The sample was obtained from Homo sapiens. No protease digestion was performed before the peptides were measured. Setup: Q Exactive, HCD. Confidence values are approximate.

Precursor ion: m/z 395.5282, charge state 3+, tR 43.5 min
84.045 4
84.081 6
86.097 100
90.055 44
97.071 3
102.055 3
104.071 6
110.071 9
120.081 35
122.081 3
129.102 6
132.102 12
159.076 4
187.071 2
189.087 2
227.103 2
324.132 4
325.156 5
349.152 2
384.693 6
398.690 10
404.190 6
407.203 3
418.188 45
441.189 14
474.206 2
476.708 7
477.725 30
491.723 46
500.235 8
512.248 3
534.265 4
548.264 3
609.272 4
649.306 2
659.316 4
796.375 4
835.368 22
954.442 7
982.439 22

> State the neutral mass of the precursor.
1183.563 Da. Working: subtract the proton mass 1.00728 from the m/z, then multiply by 3.

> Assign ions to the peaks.
90.055 [y1 +A] | 187.071 [b2 +GE] | 324.132 [b3 +H] | 609.272 [b5 +ER] | 835.368 [b7 +PE] | 418.188 [b7++] | 982.439 [b8 +F] | 491.723 [b8++] | 548.264 [b9++ +I] | 159.076 [a2] | 954.442 [a8] | 227.103 [internal PE] | 512.248 [internal ERPE] | 84.045 [imm. E-H2O] | 86.097 [imm. L/I] | 102.055 [imm. E] | 110.071 [imm. H] | 120.081 [imm. F]

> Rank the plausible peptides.
GEHERPEFIA, probability 0.99

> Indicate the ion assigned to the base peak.
m/z 86.097 is assigned as imm. L/I, that is, the immonium ion of leucine or isoleucine.

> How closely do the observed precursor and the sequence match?
theoretical_mz=395.5280; error=+0.5 ppm.